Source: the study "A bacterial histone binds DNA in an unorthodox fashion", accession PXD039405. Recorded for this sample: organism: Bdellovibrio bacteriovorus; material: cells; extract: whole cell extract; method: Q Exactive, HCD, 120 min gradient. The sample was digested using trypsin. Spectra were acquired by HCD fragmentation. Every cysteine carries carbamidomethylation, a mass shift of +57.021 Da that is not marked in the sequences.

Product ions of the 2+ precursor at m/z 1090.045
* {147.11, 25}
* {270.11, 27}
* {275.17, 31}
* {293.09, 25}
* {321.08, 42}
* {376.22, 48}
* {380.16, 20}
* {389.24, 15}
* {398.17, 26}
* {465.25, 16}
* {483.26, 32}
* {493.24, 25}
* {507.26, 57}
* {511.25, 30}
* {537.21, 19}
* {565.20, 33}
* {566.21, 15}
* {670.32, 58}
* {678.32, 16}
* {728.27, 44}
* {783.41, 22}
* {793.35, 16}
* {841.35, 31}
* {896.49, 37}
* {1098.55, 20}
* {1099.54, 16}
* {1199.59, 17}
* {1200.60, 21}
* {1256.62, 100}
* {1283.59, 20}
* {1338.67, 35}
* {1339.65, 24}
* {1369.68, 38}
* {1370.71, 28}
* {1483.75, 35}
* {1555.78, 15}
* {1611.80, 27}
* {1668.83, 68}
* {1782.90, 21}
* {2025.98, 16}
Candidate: GPDGALGGANLGTSDLLYMTGAK
Posterior probability: 90%
Other contenders: none found
PTMs: none
Theoretical neutral mass: 2178.0627 Da
Cleavages seen: 15 of 22
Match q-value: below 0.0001
Order not fixed by the main ion series: G1-D3, G4-A5, G8-A9, N10-L11, S14-D15, G21-A22
Annotated peaks:
147.11 y1
270.11 b3
275.17 y3
376.22 y4
380.16 b5-H2O
398.17 b5
483.26 a6
493.24 b6-H2O
507.26 y5
511.25 b6
670.32 y6
678.32 b9-H2O
783.41 y7
793.35 b10-NH3
896.49 y8
1098.55 y10
1199.59 y11
1200.60 y11 13C
1256.62 y12
1283.59 b15
1483.75 y14
1611.80 y16
1668.83 y17